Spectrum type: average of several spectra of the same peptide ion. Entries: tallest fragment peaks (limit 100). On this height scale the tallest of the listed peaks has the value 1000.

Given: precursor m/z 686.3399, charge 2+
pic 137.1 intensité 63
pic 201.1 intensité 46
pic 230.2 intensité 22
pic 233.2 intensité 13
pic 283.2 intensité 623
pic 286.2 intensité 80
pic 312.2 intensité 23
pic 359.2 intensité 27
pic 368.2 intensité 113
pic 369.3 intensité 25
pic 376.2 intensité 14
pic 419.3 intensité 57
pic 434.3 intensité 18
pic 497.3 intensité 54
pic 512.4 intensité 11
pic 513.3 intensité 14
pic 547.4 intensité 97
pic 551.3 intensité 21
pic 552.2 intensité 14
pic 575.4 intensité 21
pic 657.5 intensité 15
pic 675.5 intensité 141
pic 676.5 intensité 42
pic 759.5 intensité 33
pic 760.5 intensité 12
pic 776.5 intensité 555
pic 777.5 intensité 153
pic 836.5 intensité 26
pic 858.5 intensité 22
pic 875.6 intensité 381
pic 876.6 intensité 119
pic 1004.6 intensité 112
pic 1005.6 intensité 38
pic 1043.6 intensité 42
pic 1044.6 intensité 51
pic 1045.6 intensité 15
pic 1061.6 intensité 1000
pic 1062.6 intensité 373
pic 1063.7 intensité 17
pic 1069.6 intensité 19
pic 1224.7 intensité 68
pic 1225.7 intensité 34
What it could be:
#1 FYGEVTQQMLR 0.99
PTMs: none
Formula: C61H94N16O18S
Monoisotopic mass: 1370.6653 Da
Matched intensity: 90%
Order not fixed by the main ion series: M9-R11
Annotated peaks: a2 (283.2) | b3 (368.2) | b3 isotope (369.3) | y3 (419.3) | b4 (497.3) | y4 (547.4) | y5 (675.5) | y5 isotope (676.5) | y6-NH3 (759.5) | y6-NH3 isotope (760.5) | y6 (776.5) | y6 isotope (777.5) | y7-NH3 (858.5) | y7 (875.6) | y7 isotope (876.6) | y8 (1004.6) | y8 isotope (1005.6) | y9-H2O (1043.6) | y9-NH3 (1044.6) | y9-NH3 isotope (1045.6) | y9 (1061.6) | y9 isotope (1062.6) | y10 (1224.7) | y10 isotope (1225.7)

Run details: The sample comes from Zea mays. Fragmentation was done with HCD. The fragment scans are low resolution (about ±0.5 m/z).